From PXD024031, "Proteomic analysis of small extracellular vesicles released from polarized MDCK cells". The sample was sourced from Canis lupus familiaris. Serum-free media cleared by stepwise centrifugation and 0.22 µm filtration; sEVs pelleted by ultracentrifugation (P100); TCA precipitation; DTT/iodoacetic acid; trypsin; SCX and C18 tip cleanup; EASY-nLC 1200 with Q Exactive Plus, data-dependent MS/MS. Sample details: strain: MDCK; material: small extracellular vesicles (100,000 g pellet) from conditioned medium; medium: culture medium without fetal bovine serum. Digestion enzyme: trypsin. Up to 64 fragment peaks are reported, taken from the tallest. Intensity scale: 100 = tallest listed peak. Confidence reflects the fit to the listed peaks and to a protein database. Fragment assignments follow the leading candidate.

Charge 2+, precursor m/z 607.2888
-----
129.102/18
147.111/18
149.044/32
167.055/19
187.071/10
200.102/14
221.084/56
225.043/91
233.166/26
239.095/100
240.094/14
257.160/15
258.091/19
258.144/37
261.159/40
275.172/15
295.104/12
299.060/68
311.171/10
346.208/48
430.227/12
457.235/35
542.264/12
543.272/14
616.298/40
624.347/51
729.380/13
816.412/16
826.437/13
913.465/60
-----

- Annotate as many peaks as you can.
  129.102: y(1)-H2O, 147.111: y(1), 187.071: b(2), 258.144: y(2)-H2O, 430.227: y(4), 457.235: y(9)(2+), 616.298: y(6), 729.380: y(7), 816.412: y(8), 913.465: y(9)

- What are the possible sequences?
  ADNPSLGEGPEK
Confidence: 0.99

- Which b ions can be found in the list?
  b2.

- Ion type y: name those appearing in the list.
  y1, y4, y6, y7, y8 and y9.

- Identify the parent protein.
  Syntaxin-binding protein 2 (STXBP2, Q28288), residues 214 to 225.